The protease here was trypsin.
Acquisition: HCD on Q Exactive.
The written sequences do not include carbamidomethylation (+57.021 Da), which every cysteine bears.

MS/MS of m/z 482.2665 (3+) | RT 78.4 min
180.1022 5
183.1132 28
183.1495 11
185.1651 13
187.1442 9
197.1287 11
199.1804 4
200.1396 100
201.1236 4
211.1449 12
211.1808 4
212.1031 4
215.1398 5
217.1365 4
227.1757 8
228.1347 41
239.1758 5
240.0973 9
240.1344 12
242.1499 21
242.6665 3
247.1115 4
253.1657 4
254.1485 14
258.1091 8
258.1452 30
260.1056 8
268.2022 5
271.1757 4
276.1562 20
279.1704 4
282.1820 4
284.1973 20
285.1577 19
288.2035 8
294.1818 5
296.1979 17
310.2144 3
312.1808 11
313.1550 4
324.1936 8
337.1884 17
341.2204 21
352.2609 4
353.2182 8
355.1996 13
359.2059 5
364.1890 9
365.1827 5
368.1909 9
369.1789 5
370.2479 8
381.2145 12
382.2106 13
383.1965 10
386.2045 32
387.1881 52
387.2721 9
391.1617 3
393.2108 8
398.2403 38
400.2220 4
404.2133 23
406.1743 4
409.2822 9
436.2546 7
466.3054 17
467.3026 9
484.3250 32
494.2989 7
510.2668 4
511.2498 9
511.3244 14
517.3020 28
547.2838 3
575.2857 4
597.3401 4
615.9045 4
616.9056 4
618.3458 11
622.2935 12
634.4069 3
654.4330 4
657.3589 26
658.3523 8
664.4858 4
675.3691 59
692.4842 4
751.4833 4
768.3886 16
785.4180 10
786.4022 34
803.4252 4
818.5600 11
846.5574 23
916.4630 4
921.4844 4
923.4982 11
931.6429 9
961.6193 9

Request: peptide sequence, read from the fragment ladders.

The precursor, m/z 482.2665 with charge state 3+, has neutral mass 1443.778 Da.

y series, C-terminal end first, starting from the mass of water plus a proton (19.018):
y2 276.1562: +257.1384 = maybe E + K, or R + T; order not shown
y3 404.2133: +128.0571 = Q
y4 517.3020: +113.0887 = L/I
y5 618.3458: +101.0438 = T
y6 675.3691: +57.0233 = G
y7 803.4252: +128.0561 = Q
Difference between MH+ and the last y ion: 641.36 = an unread stretch

Start at 1.007 (a proton) and follow the b series from the N-terminus:
b2 228.1347: +227.1274 = maybe A + R, or L/I + N, or Q + V; order not shown
b3 341.2204: +113.0857 = L/I
b4 398.2403: +57.0199 = G
b5 511.3244: +113.0841 = L/I

Given the precursor mass, the b ion at 511.3244 and the y ion at 803.4252 break bonds that are 131.04 apart: M

Combined: [gap 227.1274]LGLMQGTLQ[gap 257.1384]. These steps give only the mass of each gap. Any L could be I.

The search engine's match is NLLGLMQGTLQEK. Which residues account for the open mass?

NL weighs 227.127, for the gap of 227.1274.
EK weighs 257.138, for the gap of 257.1384.
Its calculated mass is 1443.776 Da, and the precursor gives 1443.778.

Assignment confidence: very strong, 99%
Interpreted peaks: {"int TL-CO": 187.1442, "int TL-H2O": 197.1287, "int LL-CO": 199.1804, "a2+": 200.1396, "int TL": 215.1398, "int LL": 227.1757, "b2+": 228.1347, "int QE-H2O": 240.0973, "int LQ": 242.1499, "int QE": 258.1091, "y2-H2O+": 258.1452, "int MQ": 260.1056, "y2+": 276.1562, "int LLG": 284.1973, "b3-NH3+": 324.1936, "b3+": 341.2204, "a4+": 370.2479, "b4-NH3+": 381.2145, "y3-H2O+": 386.2045, "y3-NH3+": 387.1881, "y7-H2O++": 393.2108, "b4+": 398.2403, "int QGTL": 400.2220, "y3+": 404.2133, "b5-NH3+": 494.2989, "b5+": 511.3244, "y4+": 517.3020, "y5+": 618.3458, "y6-H2O+": 657.3589, "y6+": 675.3691, "y7-H2O+": 785.4180, "y7-NH3+": 786.4022, "y7+": 803.4252, "y8-H2O+": 916.4630}